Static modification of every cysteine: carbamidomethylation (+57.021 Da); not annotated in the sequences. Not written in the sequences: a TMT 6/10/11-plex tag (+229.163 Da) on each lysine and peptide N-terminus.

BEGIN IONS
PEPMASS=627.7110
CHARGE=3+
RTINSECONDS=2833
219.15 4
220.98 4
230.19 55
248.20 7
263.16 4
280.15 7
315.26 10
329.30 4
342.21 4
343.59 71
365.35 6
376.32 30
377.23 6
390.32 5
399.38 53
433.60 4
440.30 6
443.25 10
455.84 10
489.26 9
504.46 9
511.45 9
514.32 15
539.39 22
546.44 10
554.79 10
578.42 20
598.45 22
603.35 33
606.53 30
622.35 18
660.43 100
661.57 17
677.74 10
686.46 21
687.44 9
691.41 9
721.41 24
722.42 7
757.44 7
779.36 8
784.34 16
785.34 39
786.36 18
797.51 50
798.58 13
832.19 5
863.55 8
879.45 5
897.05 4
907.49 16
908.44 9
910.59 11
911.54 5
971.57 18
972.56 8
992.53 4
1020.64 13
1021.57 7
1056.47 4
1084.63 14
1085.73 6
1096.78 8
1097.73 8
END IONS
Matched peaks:
- a1, 315.26
- y1, 376.32
- y1+i, 377.23
- y6²⁺, 399.38
- b2, 440.30
- y7²⁺, 455.84
- y2, 489.26
- a3, 511.45
- b3, 539.39
- y3, 546.44
- y9²⁺, 598.45
- y4, 603.35
- y5, 660.43
- y5+i, 661.57
- b4, 686.46
- b4+i, 687.44
- y11²⁺, 721.41
- b5, 785.34
- b5+i, 786.36
- y6, 797.51
- y6+i, 798.58
- y7, 910.59
- y7+i, 911.54
- b6, 971.57
- b6+i, 972.56
- b7, 1084.63
- b7+i, 1085.73
- y8, 1096.78
Interpretation: LPVM[Oxidation]VWIHGGGLK (99%)
Molecular formula: C83[13C]8H147N19[15N]2O19S
Precursor mass error: -0.0 ppm
Share of listed intensity explained: 58%
Bonds covered: 11 of 12
Source protein: Carboxylesterase 1F (Ces1f, Q91WU0)
Observed mass: 1880.111 Da
Order not fixed by the main ion series: L1-P2

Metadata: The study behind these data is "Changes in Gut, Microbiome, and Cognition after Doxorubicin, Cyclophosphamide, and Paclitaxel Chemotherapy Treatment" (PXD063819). Sampled organism(s): Mus musculus. The digesting enzyme was trypsin. Measurements were performed with Orbitrap Eclipse as the instrument. Fragment m/z values are accurate only to about 0.5.